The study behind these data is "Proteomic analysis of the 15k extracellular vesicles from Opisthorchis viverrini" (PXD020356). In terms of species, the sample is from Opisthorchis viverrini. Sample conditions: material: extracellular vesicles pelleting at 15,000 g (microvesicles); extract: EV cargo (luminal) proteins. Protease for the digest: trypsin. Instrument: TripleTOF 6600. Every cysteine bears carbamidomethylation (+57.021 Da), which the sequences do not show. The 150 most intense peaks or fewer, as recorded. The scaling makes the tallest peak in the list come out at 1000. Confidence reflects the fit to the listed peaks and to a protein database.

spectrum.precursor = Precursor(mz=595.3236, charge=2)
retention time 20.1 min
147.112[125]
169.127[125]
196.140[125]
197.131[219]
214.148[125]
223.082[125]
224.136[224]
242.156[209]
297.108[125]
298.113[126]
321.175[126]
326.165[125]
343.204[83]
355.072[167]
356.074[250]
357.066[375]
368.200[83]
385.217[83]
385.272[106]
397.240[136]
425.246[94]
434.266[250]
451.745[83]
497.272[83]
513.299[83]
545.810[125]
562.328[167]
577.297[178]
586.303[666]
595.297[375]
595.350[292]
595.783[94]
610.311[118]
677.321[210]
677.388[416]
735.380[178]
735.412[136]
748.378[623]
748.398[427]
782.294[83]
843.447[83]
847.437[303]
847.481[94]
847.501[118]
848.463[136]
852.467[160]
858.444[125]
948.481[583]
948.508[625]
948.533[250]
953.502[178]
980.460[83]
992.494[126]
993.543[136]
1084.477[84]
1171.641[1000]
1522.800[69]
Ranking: {"QLTVADQLSSK": "near certain, 99%"}
Modified residues: none; Molecular formula: C50H88N14O19; Mass error: -2.0 ppm; Share of listed intensity explained: 25%; Protein: C2 domain-containing protein (T265_03149, A0A075A497); Position in protein: 261-271; Species: Opisthorchis viverrini; Observed mass: 1188.633 Da; Residues whose order the peaks leave open: Q1-L2
Peak labels: 147.112 y1, 224.136 b2-H2O, 321.175 y3, 326.165 b3-NH3, 343.204 b3, 425.246 b4-NH3, 434.266 y4, 513.299 b5, 562.328 y5, 610.311 b6-H2O, 748.378 y7, 847.437 y8, 948.508 y9